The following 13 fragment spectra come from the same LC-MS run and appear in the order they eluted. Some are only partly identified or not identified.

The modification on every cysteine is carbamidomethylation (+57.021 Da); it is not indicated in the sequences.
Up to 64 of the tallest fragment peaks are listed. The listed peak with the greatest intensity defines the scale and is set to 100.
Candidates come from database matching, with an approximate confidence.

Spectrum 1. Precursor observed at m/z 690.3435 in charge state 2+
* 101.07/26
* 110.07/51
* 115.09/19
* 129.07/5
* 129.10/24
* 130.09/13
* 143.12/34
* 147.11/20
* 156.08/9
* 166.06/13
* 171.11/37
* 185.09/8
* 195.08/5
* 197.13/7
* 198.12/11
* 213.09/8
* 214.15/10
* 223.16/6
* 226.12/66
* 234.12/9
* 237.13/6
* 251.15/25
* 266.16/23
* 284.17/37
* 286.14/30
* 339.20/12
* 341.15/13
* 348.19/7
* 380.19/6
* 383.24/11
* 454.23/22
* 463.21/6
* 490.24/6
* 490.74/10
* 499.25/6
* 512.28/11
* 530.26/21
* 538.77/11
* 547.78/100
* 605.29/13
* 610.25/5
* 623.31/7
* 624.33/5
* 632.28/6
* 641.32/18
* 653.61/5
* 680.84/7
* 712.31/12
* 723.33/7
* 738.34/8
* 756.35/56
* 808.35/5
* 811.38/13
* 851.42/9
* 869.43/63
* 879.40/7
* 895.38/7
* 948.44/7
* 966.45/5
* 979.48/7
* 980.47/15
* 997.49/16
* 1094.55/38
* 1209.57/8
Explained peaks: y1+ +K 147.11 | y2+ +H 284.17 | y3+ +V 383.24 | y4+ +E 512.28 | y5+ +E 641.32 | y6+ +D 756.35 | y7+ +L 869.43 | y8+ +Q 997.49 | y8++ 499.25 | y9+ +P 1094.55 | y9++ 547.78 | y10+ +D 1209.57 | y10++ 605.29 | b2+ +VA 171.11 | b3+ +D 286.14 | b6+ +PQL 624.33 | y1-H2O+ 129.10 | y1-NH3+ 130.09 | y2-H2O+ 266.16 | y5-H2O+ 623.31 | y6-H2O+ 738.34 | y7-H2O+ 851.42 | y8-H2O+ 979.48 | y8-NH3+ 980.47 | y8-H2O++ 490.24 | y8-NH3++ 490.74 | y9-H2O++ 538.77 | a2+ 143.12 | int(DP-CO) 185.09 | int(PQ-CO) 198.12 | int(DP) 213.09 | int(PQ) 226.12 | int(VH) 237.13 | int(PQL) 339.20 | int(DPQ) 341.15 | int(DPQL) 454.23 | int(PQLDEE) 712.31 | imm Q 101.07 | imm H 110.07
Peptide call: VADPQLDEEVHK - 0.99
Probable co-eluting peptide: LHETAAM[Oxidation]AAQHSMVDDGSGK (3+, m/z 691.31): b2+ 251.15 | y4+ 348.19 | b3+ 380.19 | y5+ 463.21 | y8+ 808.35 | y9+ 895.38

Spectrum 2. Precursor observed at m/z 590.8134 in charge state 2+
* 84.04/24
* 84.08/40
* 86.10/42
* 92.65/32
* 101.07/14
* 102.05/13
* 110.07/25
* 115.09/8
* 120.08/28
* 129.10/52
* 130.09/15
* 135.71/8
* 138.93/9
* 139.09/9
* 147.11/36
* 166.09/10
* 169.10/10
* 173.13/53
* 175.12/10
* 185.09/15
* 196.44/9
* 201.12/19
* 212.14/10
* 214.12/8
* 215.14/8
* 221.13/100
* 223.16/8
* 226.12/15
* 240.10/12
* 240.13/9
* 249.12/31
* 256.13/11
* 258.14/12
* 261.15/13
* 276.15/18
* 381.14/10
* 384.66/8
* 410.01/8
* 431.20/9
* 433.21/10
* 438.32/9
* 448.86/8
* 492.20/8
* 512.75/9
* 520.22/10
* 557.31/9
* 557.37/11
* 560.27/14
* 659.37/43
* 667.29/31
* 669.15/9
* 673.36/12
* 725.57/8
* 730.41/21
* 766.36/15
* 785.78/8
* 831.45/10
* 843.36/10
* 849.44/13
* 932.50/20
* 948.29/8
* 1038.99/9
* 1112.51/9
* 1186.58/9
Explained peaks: y1+ +K 147.11 | y2+ +N 261.15 | y6+ 659.37 | y7+ +A 730.41 | y8+ +T 831.45 | y9+ +T 932.50 | b2+ +TF 249.12 | y1-H2O+ 129.10 | y1-NH3+ 130.09 | b4-H2O+ 433.21 | a2+ 221.13 | imm K-NH3 84.08 | imm F 120.08
Peptide call: TFTTAPTTVNK - 0.99

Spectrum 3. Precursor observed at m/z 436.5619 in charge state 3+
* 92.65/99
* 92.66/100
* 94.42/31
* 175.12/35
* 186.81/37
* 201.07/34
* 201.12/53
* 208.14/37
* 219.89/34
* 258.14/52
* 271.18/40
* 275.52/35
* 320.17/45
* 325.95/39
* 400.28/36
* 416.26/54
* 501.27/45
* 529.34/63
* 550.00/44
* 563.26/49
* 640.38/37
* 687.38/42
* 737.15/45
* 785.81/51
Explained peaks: y1+ +R 175.12 | y3+ +QL 416.26 | y4+ +L 529.34 | b2+ +RY 320.17 | b4+ +QD 563.26 | y2-NH3+ 271.18 | y5-H2O+ 640.38
Peptide call: RYQDSELQLR - 0.99

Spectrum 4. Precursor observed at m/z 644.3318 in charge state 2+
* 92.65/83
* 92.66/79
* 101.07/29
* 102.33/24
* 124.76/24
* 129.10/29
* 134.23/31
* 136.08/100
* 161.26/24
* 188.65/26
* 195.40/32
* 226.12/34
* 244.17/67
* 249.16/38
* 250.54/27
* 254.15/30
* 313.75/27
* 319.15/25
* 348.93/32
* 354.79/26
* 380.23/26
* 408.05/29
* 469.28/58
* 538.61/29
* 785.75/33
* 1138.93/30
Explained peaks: y2+ +PK 244.17 | y4+ +PQ 469.28 | y1-H2O+ 129.10 | a2+ 249.16 | imm Q 101.07 | imm Y 136.08
Peptide call: IYQGEDLPQPK - 0.60

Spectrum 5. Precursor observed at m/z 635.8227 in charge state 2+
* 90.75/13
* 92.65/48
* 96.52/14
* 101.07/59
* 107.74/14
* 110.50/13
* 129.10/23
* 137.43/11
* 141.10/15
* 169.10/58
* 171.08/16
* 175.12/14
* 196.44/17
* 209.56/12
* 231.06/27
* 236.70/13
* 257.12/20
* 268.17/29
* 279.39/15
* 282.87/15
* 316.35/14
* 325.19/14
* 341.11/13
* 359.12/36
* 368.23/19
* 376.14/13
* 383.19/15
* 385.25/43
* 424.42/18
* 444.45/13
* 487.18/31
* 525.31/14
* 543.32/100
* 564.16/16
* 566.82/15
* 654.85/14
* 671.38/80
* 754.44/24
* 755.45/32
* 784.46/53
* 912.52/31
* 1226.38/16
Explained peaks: y1+ +R 175.12 | y3+ +PL 385.25 | y5+ +GT 543.32 | y6+ +Q 671.38 | y7+ +L 784.46 | y8+ +Q 912.52 | b2+ +DD 231.06 | b3+ +Q 359.12 | b4+ +Q 487.18 | y3-NH3+ 368.23 | y5-H2O+ 525.31 | b3-H2O+ 341.11 | int(QQ) 257.12 | imm Q 101.07
Peptide call: DDQQLQGTPLR - 0.99

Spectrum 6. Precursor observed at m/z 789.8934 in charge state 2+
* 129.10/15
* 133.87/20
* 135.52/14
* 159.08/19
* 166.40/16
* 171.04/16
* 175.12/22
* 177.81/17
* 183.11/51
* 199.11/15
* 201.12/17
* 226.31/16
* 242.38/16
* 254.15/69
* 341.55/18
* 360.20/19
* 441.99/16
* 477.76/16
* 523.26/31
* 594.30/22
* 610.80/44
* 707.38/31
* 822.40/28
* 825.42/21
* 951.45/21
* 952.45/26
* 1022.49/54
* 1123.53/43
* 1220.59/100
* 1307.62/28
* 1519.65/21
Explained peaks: y1+ +R 175.12 | y3+ +AN 360.20 | y4+ +Y 523.26 | y5+ +A 594.30 | y6+ +L 707.38 | y7+ +D 822.40 | y8+ +E 951.45 | y9+ +A 1022.49 | y10+ +T 1123.53 | y11+ +P 1220.59 | y11++ 610.80 | y12+ +S 1307.62 | b2+ +LS 201.12 | b2-H2O+ 183.11 | b3-H2O+ 254.15 | int(SA) 159.08 | int(PT) 199.11
Peptide call: LSASPTAEDLAYANR - 0.99

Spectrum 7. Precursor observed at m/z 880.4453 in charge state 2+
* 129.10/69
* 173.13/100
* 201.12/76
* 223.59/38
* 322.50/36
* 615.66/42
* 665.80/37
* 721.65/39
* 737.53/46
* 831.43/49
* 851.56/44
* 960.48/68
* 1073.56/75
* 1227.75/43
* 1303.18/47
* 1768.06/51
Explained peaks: y7+ 831.43 | y8+ +E 960.48 | y9+ +L 1073.56 | b2+ +TV 201.12 | a2+ 173.13
Peptide call: TVVDGTNLELQEANTR - 0.90

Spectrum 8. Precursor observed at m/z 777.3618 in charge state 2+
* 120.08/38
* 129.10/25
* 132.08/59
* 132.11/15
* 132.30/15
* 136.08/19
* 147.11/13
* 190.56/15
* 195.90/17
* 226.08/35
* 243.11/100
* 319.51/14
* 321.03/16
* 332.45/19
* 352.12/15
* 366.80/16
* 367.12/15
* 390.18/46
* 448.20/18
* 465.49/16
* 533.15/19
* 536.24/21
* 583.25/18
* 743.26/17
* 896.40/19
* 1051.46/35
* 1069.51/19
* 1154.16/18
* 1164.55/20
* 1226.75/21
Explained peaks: y1+ +K 147.11 | y4+ +EME 536.24 | y9+ 1051.46 | y10+ +L 1164.55 | b2+ +NQ 243.11 | b3+ +F 390.18 | y1-H2O+ 129.10 | b2-NH3+ 226.08 | imm F 120.08
Peptide call: NQFLEAESVEMEK - 0.90

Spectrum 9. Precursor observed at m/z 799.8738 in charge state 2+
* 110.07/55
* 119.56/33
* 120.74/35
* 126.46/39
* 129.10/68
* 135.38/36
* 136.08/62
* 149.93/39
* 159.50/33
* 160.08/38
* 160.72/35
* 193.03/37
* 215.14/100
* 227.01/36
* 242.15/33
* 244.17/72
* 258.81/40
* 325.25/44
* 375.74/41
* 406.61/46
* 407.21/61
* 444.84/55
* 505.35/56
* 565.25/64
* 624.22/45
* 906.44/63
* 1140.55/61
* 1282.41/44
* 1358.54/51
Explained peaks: y5+ 565.25 | y8+ +EVL 906.44 | y10+ +AY 1140.55 | y1-H2O+ 129.10 | a2+ 215.14 | imm Y 136.08
Peptide call: ELSEAYEVLSDESK - 0.60

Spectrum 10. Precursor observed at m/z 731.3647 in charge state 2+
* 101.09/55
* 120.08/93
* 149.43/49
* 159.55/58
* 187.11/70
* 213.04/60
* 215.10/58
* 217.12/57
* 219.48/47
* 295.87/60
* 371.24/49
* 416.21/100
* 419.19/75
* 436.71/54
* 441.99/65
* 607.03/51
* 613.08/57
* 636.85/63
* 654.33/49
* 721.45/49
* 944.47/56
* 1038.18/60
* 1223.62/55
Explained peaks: y4+ 416.21 | y9+ 944.47 | b2+ +DV 215.10 | b4+ +FG 419.19 | a2+ 187.11 | imm F 120.08
Peptide call: DVFGVIEGTQPDGK - 0.90

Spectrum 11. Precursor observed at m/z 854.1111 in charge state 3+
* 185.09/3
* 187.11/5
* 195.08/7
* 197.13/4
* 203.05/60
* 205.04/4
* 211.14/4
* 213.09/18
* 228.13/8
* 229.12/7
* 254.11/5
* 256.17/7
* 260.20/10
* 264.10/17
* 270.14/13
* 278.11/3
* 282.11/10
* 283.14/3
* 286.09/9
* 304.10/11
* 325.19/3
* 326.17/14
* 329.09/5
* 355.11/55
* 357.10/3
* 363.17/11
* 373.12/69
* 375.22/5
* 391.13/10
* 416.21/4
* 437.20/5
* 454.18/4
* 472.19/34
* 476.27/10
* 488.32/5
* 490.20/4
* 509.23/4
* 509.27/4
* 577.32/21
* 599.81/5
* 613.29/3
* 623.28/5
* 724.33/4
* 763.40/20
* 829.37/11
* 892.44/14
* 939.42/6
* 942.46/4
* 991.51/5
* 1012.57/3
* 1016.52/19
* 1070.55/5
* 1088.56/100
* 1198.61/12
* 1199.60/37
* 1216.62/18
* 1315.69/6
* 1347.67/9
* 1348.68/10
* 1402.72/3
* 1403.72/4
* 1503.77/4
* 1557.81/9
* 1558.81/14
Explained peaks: y4+ 488.32 | y9+ 1016.52 | y12+ +PSF 1347.67 | y14+ +PL 1557.81 | b3+ +VGV 256.17 | y12+ 13C 1348.68 | y14+ 13C 1558.81
Peptide call: VGVAYNVDGKPLPSFPANMDVLTR - 0.60

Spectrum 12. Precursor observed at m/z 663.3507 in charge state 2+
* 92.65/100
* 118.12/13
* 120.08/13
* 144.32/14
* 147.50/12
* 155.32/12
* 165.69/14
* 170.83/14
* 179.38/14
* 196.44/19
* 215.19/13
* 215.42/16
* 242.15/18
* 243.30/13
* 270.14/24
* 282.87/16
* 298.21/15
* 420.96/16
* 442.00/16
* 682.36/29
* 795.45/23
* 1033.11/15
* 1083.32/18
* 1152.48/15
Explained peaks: y5+ 682.36 | y6+ +L 795.45 | b3+ +[Acetyl]-GAV 270.14 | a3+ 242.15 | imm F 120.08
Peptide call: [Acetyl]-GAVFNLLEQHR - 0.90

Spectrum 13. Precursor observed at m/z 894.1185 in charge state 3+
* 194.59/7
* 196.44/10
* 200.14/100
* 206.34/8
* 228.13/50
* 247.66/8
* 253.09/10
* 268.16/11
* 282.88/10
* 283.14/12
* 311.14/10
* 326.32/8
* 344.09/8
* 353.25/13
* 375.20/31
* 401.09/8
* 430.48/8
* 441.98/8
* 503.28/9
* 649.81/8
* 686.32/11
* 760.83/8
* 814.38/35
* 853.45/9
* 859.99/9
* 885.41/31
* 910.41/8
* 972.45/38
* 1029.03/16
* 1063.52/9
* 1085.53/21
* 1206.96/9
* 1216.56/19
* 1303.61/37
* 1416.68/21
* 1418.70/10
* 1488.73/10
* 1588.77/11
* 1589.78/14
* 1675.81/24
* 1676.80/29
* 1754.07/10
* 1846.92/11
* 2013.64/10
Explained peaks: y6+ 686.32 | y8+ +GA 814.38 | y9+ +A 885.41 | y10+ +S 972.45 | y11+ +L 1085.53 | y12+ +M 1216.56 | y13+ +S 1303.61 | y14+ +L 1416.68 | y16+ +TA 1588.77 | y17+ +S 1675.81 | b2+ +NI 228.13 | b3+ +F 375.20 | y22-NH3++ 1063.52 | a2+ 200.14 | int(PLG) 268.16 | int(FY-CO) 283.14 | int(FY) 311.14 | y16+ 13C 1589.78
Peptide call: NIFYSPLGISTALSMLSAGASGETHR - 0.90

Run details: Source organism: Sparus aurata. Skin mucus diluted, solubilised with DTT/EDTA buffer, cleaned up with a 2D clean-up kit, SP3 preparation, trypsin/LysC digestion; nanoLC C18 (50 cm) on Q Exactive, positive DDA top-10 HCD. Experimental condition: material: skin mucus; treatment: hypoxia. Protease: trypsin. The instrument in this experiment was Q Exactive.